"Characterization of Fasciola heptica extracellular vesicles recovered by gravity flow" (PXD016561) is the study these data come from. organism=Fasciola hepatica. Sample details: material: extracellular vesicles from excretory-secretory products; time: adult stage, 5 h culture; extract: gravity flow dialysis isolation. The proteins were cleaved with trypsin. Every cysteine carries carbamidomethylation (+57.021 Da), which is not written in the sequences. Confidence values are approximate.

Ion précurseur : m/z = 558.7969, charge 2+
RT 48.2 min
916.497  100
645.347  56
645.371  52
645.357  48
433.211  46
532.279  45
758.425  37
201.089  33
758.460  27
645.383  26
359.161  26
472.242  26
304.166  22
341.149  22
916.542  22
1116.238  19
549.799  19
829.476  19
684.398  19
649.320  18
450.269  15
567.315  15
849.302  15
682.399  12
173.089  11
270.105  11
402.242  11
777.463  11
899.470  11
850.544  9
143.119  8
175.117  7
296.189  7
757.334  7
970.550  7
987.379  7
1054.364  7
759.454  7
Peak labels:
* 175.117 = y1 +R
* 304.166 = y2 +E
* 433.211 = y3 +E
* 532.279 = y4 +V
* 645.357 = y5 +L
* 758.460 = y6 +I
* 829.476 = y7 +A
* 916.497 = y8 +S
* 201.089 = b2 +AE
* 359.161 = b4 +SA
* 472.242 = b5 +I
* 684.398 = b7 +LV
* 899.470 = y8-NH3
* 270.105 = b3-H2O
* 341.149 = b4-H2O
* 567.315 = b6-H2O
* 549.799 = p-H2O²⁺
Call: AESAILVEER (confidence 99%)
Molecular formula: C47H81N13O18
Monoisotopic mass: 1115.5823 Da
Backbone bonds with an ion: 8 of 9
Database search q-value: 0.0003
From protein: Ubiquitin carboxyl terminal hydrolase 5 (D915_011023, A0A4E0QYV0)
Taxon: Fasciola hepatica
Order not fixed by the main ion series: A1-E2